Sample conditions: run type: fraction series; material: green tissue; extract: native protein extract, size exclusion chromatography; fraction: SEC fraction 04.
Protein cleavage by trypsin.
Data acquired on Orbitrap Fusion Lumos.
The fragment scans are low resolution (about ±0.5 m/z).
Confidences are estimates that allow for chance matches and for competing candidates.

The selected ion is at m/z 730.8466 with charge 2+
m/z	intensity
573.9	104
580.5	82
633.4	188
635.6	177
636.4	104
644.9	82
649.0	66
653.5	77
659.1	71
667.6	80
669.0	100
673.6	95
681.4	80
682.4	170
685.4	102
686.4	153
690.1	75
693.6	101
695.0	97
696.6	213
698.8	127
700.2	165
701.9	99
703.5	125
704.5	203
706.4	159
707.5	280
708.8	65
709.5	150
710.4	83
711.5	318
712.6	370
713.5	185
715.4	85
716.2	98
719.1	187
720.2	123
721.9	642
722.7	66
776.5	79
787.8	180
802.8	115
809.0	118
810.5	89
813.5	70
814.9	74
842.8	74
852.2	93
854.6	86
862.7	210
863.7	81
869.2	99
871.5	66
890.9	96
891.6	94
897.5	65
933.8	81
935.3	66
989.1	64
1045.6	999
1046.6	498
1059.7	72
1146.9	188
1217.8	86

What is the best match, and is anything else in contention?
TAAATPGDGSTEAPSK - very high

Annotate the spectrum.
776.5 y8
1045.6 y11
573.9 y12++
1217.8 y13
644.9 y14++
685.4 b8
1059.7 b12
721.9 p-H2O++
1046.6 y11 isotope

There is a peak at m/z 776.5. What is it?
The peak at m/z 776.5 belongs to y8, i.e. the last 8 residues (GSTEAPSK), charge 1+.